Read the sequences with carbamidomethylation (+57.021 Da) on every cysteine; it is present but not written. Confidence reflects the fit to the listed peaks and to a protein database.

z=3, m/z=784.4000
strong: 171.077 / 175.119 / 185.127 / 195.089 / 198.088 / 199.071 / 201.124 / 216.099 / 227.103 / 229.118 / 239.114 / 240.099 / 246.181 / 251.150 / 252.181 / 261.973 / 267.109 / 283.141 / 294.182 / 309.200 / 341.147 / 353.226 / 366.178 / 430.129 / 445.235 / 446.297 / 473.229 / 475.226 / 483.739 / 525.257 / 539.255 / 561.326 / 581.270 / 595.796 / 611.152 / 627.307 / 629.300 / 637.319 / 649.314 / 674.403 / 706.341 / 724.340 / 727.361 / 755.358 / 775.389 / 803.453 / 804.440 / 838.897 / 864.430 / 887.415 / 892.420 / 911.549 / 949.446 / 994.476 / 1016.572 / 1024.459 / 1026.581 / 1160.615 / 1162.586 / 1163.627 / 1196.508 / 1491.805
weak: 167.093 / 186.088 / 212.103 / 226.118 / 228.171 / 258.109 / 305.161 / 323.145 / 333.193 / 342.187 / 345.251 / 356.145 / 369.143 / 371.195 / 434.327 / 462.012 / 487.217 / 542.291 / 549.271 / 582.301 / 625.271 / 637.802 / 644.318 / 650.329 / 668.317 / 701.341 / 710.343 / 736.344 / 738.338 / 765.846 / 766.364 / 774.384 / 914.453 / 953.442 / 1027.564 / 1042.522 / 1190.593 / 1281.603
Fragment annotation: 186.088 = internal GAG | 228.171 = y2-H2O | 246.181 = y2 | 283.141 = internal PGQ | 323.145 = internal GQH | 342.187 = b4 | 345.251 = y3 | 371.195 = internal QEL | 445.235 = a5 | 446.297 = y4 | 473.229 = b5 | 475.226 = b10++ | 487.217 = internal TQQE | 539.255 = b11++ | 561.326 = y5 | 595.796 = b12++ | 627.307 = b7 | 637.319 = b13-H2O++ | 637.802 = b13-NH3++ | 674.403 = y6 | 701.341 = b14-H2O++ | 710.343 = b14++ | 738.338 = b8-NH3 | 755.358 = b8 | 774.384 = b15++ | 803.453 = y7 | 838.897 = b16++ | 864.430 = a9 | 892.420 = b9 | 949.446 = b10 | 994.476 = b19-H2O++ | 1160.615 = y10 | 1162.586 = a12 | 1190.593 = b12
Candidate: RGAGMPGQHGQITQQELDTVVK isolated at M+1 [fairly high, 90%]
Modified residues: none
Molecular formula: C98H164N32O33S
Bonds covered: 15 of 21
Protein match: Protein ERGIC-53 (LMAN1, P49257)
Precursor neutral mass: 2350.178 Da (M+1 peak)
Residues the ladder does not order: R1-G4, P6-G7, T13-Q14, V21-K22

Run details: This sample is of Homo sapiens origin. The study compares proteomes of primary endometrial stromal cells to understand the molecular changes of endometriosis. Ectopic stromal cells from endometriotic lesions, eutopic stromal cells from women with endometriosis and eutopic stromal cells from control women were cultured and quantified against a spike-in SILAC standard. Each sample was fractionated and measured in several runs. Sample conditions: material: eutopic endometrial stromal cells; clinical group: control (no endometriosis); method: SILAC spike-in standard, Q Exactive LC-MS/MS. Digestion of the proteins employed trypsin. Fragmentation was carried out by HCD.